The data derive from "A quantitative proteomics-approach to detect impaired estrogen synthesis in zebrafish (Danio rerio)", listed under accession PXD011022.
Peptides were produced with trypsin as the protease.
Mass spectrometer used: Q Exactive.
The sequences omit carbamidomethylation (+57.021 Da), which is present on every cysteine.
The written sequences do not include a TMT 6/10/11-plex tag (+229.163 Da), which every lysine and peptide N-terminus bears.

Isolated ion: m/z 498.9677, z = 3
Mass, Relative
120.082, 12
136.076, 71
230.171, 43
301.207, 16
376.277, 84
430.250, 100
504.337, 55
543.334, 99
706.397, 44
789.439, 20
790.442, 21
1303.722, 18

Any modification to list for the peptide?
No, there is none to report.

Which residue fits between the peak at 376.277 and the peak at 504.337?
The residue mass of glutamine (Q) is 128.059, which matches the gap of 128.060.

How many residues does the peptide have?
It contains 9 residues.

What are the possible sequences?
{"AELYTALQK": "high, 99%"}

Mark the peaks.
430.250 is b2; 543.334 is b3; 376.277 is y1; 136.076 is Y immonium; 504.337 is y2; 706.397 is b4; 230.171 is cleaved tag; 789.439 is b5-H2O; 301.207 is b1

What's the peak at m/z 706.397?
mz=706.397; ion=b4; description=the first 4 residues (AELY), charge 1+

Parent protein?
Apolipoprotein A-Ia (apoa1a, O42363), residues 122 to 130.

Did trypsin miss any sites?
No site was missed.